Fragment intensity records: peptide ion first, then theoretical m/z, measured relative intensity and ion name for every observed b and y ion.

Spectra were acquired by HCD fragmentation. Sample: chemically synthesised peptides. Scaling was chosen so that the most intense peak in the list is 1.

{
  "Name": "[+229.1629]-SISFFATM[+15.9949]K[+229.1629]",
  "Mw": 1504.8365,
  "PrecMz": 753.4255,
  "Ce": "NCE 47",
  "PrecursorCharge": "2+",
  "mz": [317.2022, 376.2757, 430.2863, 517.3184, 664.3867, 811.4551, 882.4922, 983.5400],
  "I": [1.000, 0.300, 0.360, 0.580, 0.300, 0.160, 0.080, 0.020],
  "label": ["b(1)", "y(1)", "b(2)", "b(3)", "b(4)", "b(5)", "b(6)", "b(7)"]
}

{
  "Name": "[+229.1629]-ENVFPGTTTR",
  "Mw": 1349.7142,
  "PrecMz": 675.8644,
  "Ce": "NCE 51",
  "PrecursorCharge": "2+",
  "mz": [175.1190, 276.1666, 359.2128, 377.2143, 390.2060, 473.2557, 535.2834, 572.3242, 632.3362, 719.3926, 779.4046],
  "I": [0.350, 0.080, 0.520, 0.040, 0.010, 1.000, 0.030, 0.390, 0.080, 0.110, 0.010],
  "label": ["y(1)", "y(2)", "b(1)", "y(3)", "y(7)^2", "b(2)", "y(5)", "b(3)", "y(6)", "b(4)", "y(7)"]
}

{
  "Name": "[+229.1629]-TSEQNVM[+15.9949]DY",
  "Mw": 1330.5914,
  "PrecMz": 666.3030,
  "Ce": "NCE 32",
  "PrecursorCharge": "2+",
  "mz": [182.0812, 297.1081, 331.2179, 418.2499, 444.1435, 547.2925, 675.3511, 789.3940, 888.4624, 1035.4978, 1150.5248],
  "I": [0.090, 0.080, 0.040, 0.060, 0.110, 0.220, 0.370, 1.000, 0.380, 0.090, 0.030],
  "label": ["y(1)", "y(2)", "b(1)", "b(2)", "y(3)", "b(3)", "b(4)", "b(5)", "b(6)", "b(7)", "b(8)"]
}

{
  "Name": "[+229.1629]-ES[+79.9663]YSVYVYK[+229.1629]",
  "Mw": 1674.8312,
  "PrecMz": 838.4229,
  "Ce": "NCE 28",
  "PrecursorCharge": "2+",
  "mz": [359.2128, 376.2757, 526.2112, 539.3391, 638.4075, 689.2745, 776.3065, 801.4708, 875.3749, 900.5392, 987.5712, 1038.4382, 1137.5067, 1150.6345, 1300.5699, 1317.6329],
  "I": [0.720, 0.810, 0.390, 1.000, 0.480, 0.060, 0.090, 0.900, 0.050, 0.290, 0.410, 0.140, 0.170, 0.530, 0.090, 0.090],
  "label": ["b(1)", "y(1)", "b(2)", "y(2)", "y(3)", "b(3)", "b(4)", "y(4)", "b(5)", "y(5)", "y(6)", "b(6)", "b(7)", "y(7)", "b(8)", "y(8)"]
}

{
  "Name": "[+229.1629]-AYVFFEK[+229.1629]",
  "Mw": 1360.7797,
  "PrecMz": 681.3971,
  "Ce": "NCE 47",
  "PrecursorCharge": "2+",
  "mz": [301.2073, 376.2757, 464.2707, 505.3183, 563.3391, 652.3867, 710.4075, 799.4551, 857.4759, 898.5236],
  "I": [1.000, 0.230, 0.690, 0.090, 0.240, 0.070, 0.080, 0.050, 0.010, 0.020],
  "label": ["b(1)", "y(1)", "b(2)", "y(2)", "b(3)", "y(3)", "b(4)", "y(4)", "b(5)", "y(5)"]
}

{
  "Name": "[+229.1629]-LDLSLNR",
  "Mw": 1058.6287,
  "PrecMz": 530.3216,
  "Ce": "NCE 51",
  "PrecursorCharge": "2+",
  "mz": [175.1190, 289.1619, 343.2543, 402.2459, 458.2812, 489.2780, 571.3653, 602.3621, 658.3973, 717.3890],
  "I": [0.480, 0.060, 0.140, 0.040, 1.000, 0.050, 0.240, 0.220, 0.190, 0.030],
  "label": ["y(1)", "y(2)", "b(1)", "y(3)", "b(2)", "y(4)", "b(3)", "y(5)", "b(4)", "y(6)"]
}

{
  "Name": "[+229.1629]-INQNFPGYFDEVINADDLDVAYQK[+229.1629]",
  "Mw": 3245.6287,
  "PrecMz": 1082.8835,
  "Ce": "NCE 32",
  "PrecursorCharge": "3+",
  "mz": [343.2543, 376.2757, 457.2972, 504.3343, 585.3558, 667.3976, 699.3987, 738.4348, 837.5032, 846.4671, 952.5301, 1000.5413, 1065.6141, 1163.6046, 1180.6411, 1295.6681, 1310.6731, 1366.7052, 1425.7001, 1480.7480, 1554.7427, 1593.8322, 1653.8110],
  "I": [0.090, 0.320, 0.030, 0.210, 0.050, 0.410, 0.170, 0.490, 0.170, 1.000, 0.220, 0.070, 0.060, 0.160, 0.060, 0.120, 0.030, 0.080, 0.050, 0.090, 0.030, 0.040, 0.060],
  "label": ["b(1)", "y(1)", "b(2)", "y(2)", "b(3)", "y(3)", "b(4)", "y(4)", "y(5)", "b(5)", "y(6)", "b(7)", "y(7)", "b(8)", "y(8)", "y(9)", "b(9)", "y(10)", "b(10)", "y(11)", "b(11)", "y(12)", "b(12)"]
}

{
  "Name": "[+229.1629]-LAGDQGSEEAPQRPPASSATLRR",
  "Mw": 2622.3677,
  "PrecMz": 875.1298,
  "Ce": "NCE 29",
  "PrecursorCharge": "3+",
  "mz": [175.1190, 343.2543, 414.2914, 586.3398, 754.4262, 784.8970, 818.9475, 987.4944, 1019.5248, 1055.5956, 1116.5371, 1141.0676, 1147.0847, 1187.5742, 1225.1353],
  "I": [1.000, 0.182, 0.091, 0.455, 0.273, 0.182, 0.091, 0.091, 0.182, 0.182, 0.273, 0.091, 0.091, 0.091, 0.727],
  "label": ["y(1)", "b(1)", "b(2)", "b(4)", "y(14)^2", "b(13)^2", "y(15)^2", "b(8)", "y(19)^2", "y(10)", "b(9)", "y(22)^2", "b(21)^2", "b(10)", "b(22)^2"]
}

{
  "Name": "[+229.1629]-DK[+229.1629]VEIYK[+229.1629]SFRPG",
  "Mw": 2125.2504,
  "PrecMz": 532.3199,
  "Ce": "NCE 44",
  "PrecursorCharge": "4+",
  "mz": [173.0921, 329.1932, 345.1971, 351.7312, 401.2654, 460.7794, 465.7867, 476.2616, 521.9953, 522.3287, 542.3110, 551.0060, 563.2936, 594.6941, 598.8531, 600.0288, 603.8604, 663.3744, 712.9086, 930.5660, 1083.6149, 1325.7415],
  "I": [0.930, 0.130, 0.640, 0.370, 0.290, 0.120, 1.000, 0.110, 0.360, 0.680, 0.140, 0.180, 0.270, 0.210, 0.190, 0.280, 0.160, 0.160, 0.090, 0.100, 0.070, 0.050],
  "label": ["y(2)", "y(3)", "b(1)", "b(2)^2", "b(3)^2", "y(6)^2", "b(4)^2", "y(4)", "b(7)^3", "b(5)^2", "y(7)^2", "b(8)^3", "y(5)", "y(11)^3", "y(8)^2", "b(9)^3", "b(6)^2", "y(9)^2", "y(10)^2", "b(4)", "y(7)", "y(9)"]
}

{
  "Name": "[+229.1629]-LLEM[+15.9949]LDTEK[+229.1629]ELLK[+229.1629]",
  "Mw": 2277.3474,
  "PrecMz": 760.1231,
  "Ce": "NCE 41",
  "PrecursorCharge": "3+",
  "mz": [343.2543, 376.2757, 456.3383, 489.3598, 544.8758, 585.3809, 602.4438, 609.3971, 659.9210, 717.4344, 731.4865, 773.9764, 838.9627, 845.5004, 847.4941, 895.5047, 952.0468, 960.5273, 1088.7444, 1217.7870, 1318.8346, 1433.8616, 1546.9457, 1903.0862],
  "I": [1.000, 0.700, 0.530, 0.340, 0.290, 0.570, 0.320, 0.240, 0.680, 0.160, 0.230, 0.130, 0.030, 0.020, 0.020, 0.030, 0.020, 0.030, 0.050, 0.010, 0.030, 0.030, 0.020, 0.040],
  "label": ["b(1)", "y(1)", "b(2)", "y(2)", "y(5)^2", "b(3)", "y(3)", "y(6)^2", "y(7)^2", "y(8)^2", "y(4)", "y(9)^2", "b(10)^2", "b(5)", "y(10)^2", "b(11)^2", "b(12)^2", "b(6)", "y(5)", "y(6)", "y(7)", "y(8)", "y(9)", "b(12)"]
}

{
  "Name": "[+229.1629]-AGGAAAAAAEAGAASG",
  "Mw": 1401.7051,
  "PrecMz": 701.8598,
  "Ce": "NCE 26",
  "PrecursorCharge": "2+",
  "mz": [163.0713, 234.1084, 362.1670, 433.2041, 557.3245, 628.3616, 699.3987, 770.4358, 841.4730, 970.5155, 1041.5526, 1098.5741, 1169.6112],
  "I": [0.111, 0.111, 0.167, 0.167, 0.111, 0.278, 0.666, 1.000, 0.666, 0.611, 0.389, 0.167, 0.222],
  "label": ["y(2)", "y(3)", "y(5)", "y(6)", "b(5)", "b(6)", "b(7)", "b(8)", "b(9)", "b(10)", "b(11)", "b(12)", "b(13)"]
}

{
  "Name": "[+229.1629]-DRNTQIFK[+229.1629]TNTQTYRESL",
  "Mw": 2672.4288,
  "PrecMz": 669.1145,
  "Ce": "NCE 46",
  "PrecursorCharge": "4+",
  "mz": [132.1019, 219.1339, 251.1528, 308.1742, 345.1971, 358.6981, 422.7274, 479.2694, 487.9575, 501.2982, 504.2776, 521.6400, 552.8036, 559.6543, 593.3369, 615.3412, 636.0231, 667.3409, 669.7056, 716.3889, 768.3887, 785.4254, 838.9778, 844.4474, 858.9595, 896.4472, 957.5315, 979.5309, 997.4949, 1104.6000, 1111.5378, 1212.5854],
  "I": [0.320, 0.300, 0.450, 0.220, 0.860, 0.230, 1.000, 0.330, 0.140, 0.170, 0.180, 0.220, 0.200, 0.440, 0.170, 0.080, 0.140, 0.280, 0.130, 0.320, 0.320, 0.100, 0.110, 0.270, 0.120, 0.300, 0.140, 0.080, 0.200, 0.170, 0.210, 0.250],
  "label": ["y(1)", "y(2)", "b(2)^2", "b(3)^2", "b(1)", "b(4)^2", "b(5)^2", "b(6)^2", "b(8)^3", "b(2)", "y(4)", "b(9)^3", "b(7)^2", "b(10)^3", "b(11)^3", "b(3)", "b(12)^3", "y(5)", "b(13)^3", "b(4)", "y(6)", "y(11)^2", "b(10)^2", "b(5)", "y(12)^2", "y(7)", "b(6)", "y(14)^2", "y(8)", "b(7)", "y(9)", "y(10)"]
}